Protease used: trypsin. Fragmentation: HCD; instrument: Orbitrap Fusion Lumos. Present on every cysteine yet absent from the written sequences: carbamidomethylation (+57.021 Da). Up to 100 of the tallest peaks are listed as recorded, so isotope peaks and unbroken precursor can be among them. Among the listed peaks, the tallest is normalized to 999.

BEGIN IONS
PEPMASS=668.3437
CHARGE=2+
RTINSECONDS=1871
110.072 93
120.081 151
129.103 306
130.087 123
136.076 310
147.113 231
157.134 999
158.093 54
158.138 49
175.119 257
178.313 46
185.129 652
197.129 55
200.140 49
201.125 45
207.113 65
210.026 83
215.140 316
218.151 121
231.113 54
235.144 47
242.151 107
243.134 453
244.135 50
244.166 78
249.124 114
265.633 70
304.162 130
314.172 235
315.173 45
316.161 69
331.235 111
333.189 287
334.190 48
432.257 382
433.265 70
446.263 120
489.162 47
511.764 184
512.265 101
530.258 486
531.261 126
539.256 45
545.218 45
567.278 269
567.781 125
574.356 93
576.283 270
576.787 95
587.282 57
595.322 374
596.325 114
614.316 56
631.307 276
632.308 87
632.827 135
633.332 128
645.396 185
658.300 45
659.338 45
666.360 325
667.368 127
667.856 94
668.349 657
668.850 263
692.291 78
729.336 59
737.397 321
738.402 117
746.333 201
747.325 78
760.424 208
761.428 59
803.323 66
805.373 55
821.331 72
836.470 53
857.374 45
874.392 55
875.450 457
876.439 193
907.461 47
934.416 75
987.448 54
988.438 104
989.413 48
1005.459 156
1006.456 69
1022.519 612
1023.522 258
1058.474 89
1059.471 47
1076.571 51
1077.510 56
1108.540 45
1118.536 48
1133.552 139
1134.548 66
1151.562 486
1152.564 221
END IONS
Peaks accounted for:
imm F: 120.081
y1-H2O: 129.103
y1-NH3: 130.087
y1: 147.113
a2: 157.134
a2 isotope: 158.138
b2: 185.129
y2-H2O: 200.140
y2-NH3: 201.125
int(LE-CO): 215.140
y2: 218.151
int(LE): 243.134
int(LE) isotope: 244.135
b3: 314.172
b3 isotope: 315.173
y3: 331.235
y4: 446.263
y9++: 511.764
y9++ isotope: 512.265
y10-H2O++: 567.278
y10-H2O++ isotope: 567.781
y5: 574.356
y10++: 576.283
y10++ isotope: 576.787
y11++: 632.827
y11++ isotope: 633.332
y6: 645.396
p-H2O++: 659.338
p++: 668.349
p++ isotope: 668.850
y7: 760.424
y7 isotope: 761.428
y8: 875.450
b9-H2O: 987.448
b9-NH3: 988.438
b9: 1005.459
b9 isotope: 1006.456
y9: 1022.519
y9 isotope: 1023.522
b10: 1118.536
y10-H2O: 1133.552
y10-H2O isotope: 1134.548
y10: 1151.562
y10 isotope: 1152.564
Top candidate: ALEFDDAKDLAK [99%]
PTMs: none
Theoretical neutral mass: 1334.6718 Da
Mass error: +0.8 ppm
Share of listed intensity explained: 59%
Cleavages seen: 11 of 11
Measured neutral mass: 1334.673 Da
Stretches of unproven order: none